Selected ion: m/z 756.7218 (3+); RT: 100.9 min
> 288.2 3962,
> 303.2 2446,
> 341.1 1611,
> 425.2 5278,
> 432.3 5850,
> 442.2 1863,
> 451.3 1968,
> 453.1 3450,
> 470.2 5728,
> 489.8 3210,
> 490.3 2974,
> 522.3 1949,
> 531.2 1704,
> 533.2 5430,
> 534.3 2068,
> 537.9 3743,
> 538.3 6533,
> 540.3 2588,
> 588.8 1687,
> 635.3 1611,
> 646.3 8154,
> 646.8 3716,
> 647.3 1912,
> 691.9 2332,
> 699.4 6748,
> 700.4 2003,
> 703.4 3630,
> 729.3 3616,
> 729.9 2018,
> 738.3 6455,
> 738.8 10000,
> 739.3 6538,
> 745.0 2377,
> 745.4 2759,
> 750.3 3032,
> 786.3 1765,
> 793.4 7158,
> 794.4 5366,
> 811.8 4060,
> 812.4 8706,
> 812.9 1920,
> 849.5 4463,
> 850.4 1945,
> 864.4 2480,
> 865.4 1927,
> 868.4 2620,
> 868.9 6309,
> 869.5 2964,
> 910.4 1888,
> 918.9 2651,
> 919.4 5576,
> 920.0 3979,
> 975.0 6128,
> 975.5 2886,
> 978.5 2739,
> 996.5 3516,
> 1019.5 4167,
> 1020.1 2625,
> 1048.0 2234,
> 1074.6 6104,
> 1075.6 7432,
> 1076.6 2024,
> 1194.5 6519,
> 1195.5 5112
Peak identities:
738.8	b11++
812.4	b12++
793.4	y7
538.3	y10++
1194.5	b8
868.9	b13++
1074.6	y10
432.3	y4
919.4	b14++
533.2	y5
1195.5	b8 isotope
849.5	b5
1019.5	b16++
646.8	b9++
729.3	b11-H2O++
750.3	b4
978.5	b6
540.3	b7++
864.4	y8
303.2	y3
1048.0	b17++
534.3	y5 isotope
522.3	b2
850.4	b5 isotope
635.3	b3
Plausible peptides:
1. [+304.2071]-GC[+57.0215]LDVETDPLAFLTEAGR 99%
Formula: C92[13C]7H159N23[15N]2O33S | Theoretical neutral mass: 2267.1428 Da | Precursor error: +0.3 ppm | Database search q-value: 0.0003 | Source protein: Putative ROK-family transcriptional regulator (KY5_0858c, A0A291Q308) | Observed mass: 2267.144 Da | Residues whose order the peaks leave open: G1-C2

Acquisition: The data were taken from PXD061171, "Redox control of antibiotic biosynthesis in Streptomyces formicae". Organism: Streptomyces formicae. For digestion, trypsin was used. Recorded with CID fragmentation (instrument: Orbitrap Eclipse). Low-resolution MS/MS; allow 0.5 m/z on fragment masses.